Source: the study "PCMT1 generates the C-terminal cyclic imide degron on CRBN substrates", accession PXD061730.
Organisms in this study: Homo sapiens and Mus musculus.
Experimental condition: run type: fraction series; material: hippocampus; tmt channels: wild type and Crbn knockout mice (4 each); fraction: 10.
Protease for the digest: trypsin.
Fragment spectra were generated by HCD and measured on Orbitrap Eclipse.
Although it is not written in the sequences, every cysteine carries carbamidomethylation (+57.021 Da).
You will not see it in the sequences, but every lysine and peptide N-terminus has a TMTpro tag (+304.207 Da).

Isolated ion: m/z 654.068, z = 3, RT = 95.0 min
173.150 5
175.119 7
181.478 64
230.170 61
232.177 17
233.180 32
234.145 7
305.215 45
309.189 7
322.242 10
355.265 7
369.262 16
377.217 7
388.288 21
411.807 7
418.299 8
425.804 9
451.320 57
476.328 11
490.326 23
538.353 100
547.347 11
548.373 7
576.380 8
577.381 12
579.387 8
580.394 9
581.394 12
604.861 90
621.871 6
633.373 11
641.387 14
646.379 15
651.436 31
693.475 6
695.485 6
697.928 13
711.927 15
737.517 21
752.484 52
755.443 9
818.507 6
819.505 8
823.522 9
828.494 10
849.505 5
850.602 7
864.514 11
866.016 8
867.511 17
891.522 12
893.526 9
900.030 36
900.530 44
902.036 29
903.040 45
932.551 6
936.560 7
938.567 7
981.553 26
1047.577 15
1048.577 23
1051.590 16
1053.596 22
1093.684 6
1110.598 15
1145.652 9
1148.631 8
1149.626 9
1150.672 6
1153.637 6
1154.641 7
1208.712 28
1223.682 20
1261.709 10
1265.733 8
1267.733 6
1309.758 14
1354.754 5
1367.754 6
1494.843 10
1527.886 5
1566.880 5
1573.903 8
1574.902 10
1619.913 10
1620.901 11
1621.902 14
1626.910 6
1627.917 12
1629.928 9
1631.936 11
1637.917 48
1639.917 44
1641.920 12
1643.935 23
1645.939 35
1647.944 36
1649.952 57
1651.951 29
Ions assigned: y2+ at 538.353 | b5++ at 604.861 | y1+ at 451.320 | y4+ at 752.484 | intact tag at 305.215 | y3+ at 651.436 | b5+ at 1208.712 | y6+ at 981.553 | b3++ at 490.326 | b1+ at 737.517 | y8+ at 1223.682 | y5+ at 867.511 | b1++ at 369.262 | y7+ at 1110.598 | b7++ at 711.927 | b6-H2O++ at 646.379 | b6+ at 1309.758 | b4++ at 547.347 | b8++ at 755.443 | b2++ at 425.804 | b2+ at 850.602 | b4+ at 1093.684 | y5-H2O+ at 849.505
Possible sequences:
1. KLENDTISK - 0.99
Chemical formula: C68[13C]21H153N15[15N]6O26
Bonds covered: 8 of 8
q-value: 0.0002
Measured neutral mass: 1959.182 Da